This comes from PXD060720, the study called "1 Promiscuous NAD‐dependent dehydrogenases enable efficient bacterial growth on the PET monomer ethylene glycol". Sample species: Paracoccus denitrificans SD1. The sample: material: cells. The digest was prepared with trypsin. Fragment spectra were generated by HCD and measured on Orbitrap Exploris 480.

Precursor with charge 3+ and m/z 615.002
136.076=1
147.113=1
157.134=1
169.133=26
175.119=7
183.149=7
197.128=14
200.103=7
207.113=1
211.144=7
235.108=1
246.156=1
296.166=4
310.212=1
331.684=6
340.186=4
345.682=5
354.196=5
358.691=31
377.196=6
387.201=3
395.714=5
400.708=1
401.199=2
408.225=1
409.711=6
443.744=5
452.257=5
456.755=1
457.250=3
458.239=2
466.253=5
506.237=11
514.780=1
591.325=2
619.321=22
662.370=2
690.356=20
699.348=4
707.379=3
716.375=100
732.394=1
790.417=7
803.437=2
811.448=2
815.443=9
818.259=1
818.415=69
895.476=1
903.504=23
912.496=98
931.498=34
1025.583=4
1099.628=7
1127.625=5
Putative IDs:
#1 FRDSIAQLPVPLEMAR (prob. 99%)
Modified residues: none | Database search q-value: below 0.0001 | Taxon: Paracoccus denitrificans | Residues whose order the peaks leave open: F1-S4, P11-E13
Labelled peaks:
y1 175.119
y2 246.156
y3 377.196
y6 716.375
y6 2+ 358.691
y7 815.443
y7 2+ 408.225
y8 912.496
y8 2+ 456.755
y9 1025.583
b4 506.237
b5 619.321
b6 690.356
b6 2+ 345.682
b7 818.415
b7 2+ 409.711
b8 931.498
b8 2+ 466.253
b9 2+ 514.780
b10 1127.625
y6-NH3 699.348
y8-NH3 895.476
b7-H2O 2+ 400.708
b8-H2O 2+ 457.250
b14-H2O 2+ 790.417
a5 591.325
a8 903.504
a10 1099.628
internal PV-CO 169.133
internal LP-CO 183.149
internal PV 197.128
internal AQ 200.103
internal LP 211.144
internal LPV 310.212
internal PLE 340.186